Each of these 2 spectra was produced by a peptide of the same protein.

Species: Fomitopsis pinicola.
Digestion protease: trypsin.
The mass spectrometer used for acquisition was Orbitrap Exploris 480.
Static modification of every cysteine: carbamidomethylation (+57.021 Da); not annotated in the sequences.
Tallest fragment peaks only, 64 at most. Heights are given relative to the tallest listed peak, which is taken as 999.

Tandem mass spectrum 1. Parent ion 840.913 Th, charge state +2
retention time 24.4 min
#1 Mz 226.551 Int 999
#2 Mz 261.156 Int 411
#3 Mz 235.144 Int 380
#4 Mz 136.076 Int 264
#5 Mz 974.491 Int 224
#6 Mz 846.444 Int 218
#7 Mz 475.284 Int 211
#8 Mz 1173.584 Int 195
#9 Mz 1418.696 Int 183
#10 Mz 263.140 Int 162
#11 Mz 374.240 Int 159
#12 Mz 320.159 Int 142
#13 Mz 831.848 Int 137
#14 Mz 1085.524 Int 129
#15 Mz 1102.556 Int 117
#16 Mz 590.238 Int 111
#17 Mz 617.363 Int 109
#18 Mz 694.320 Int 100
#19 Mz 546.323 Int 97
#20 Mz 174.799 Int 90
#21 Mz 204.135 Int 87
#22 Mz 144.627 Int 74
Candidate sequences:
1. VYGSTAQQNDAATIGGK | very strong, 99%
Fragment ions:
204.135  y2 +GK
261.156  y3 +G
374.240  y4 +I
475.284  y5 +T
546.323  y6 +A
617.363  y7 +A
846.444  y9 +ND
974.491  y10 +Q
1102.556  y11 +Q
1173.584  y12 +A
1418.696  y15 +GST
263.140  b2 +VY
320.159  b3 +G
1085.524  y11-NH3
235.144  a2
136.076  immonium Y

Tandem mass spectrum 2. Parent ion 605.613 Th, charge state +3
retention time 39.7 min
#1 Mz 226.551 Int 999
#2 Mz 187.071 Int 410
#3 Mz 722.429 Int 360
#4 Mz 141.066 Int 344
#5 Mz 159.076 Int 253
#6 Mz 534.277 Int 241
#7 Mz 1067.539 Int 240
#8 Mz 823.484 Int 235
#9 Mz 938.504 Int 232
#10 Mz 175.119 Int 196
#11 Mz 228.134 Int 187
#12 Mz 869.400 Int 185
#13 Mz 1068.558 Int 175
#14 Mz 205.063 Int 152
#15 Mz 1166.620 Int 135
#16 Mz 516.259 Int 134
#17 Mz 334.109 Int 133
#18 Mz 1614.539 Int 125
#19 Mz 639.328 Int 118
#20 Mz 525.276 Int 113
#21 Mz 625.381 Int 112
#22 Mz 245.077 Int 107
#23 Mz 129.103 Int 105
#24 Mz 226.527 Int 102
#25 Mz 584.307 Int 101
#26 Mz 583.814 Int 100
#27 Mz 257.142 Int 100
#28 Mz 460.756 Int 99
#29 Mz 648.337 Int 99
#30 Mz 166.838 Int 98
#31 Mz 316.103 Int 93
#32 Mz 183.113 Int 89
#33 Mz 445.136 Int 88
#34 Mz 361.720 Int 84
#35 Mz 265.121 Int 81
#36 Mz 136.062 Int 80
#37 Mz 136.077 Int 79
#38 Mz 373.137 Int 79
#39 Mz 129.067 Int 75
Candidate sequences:
1. ADEGM[+15.9949]EVEDTPHSLLR | very strong, 99%
Fragment ions:
175.119  y1 +R
625.381  y5
722.429  y6 +P
361.720  y6++
823.484  y7 +T
938.504  y8 +D
1067.539  y9 +E
534.277  y9++
1166.620  y10 +V
583.814  y10++
648.337  y11++ +E
187.071  b2 +AD
373.137  b4 +EG
460.756  y8-H2O++
525.276  y9-H2O++
639.328  y11-H2O++
159.076  a2
205.063  GM[+15.9949] internal
245.077  DE internal
334.109  EGM[+15.9949] internal

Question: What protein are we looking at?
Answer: TATA-binding protein interacting (TIP20) domain-containing protein (FOMPIDRAFT_1061571, S8FI96, Fomitopsis schrenkii).

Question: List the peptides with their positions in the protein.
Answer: VYGSTAQQNDAATIGGK (406-422), ADEGMEVEDTPHSLLR (426-441).

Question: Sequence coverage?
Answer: 33/1221 residues (3%).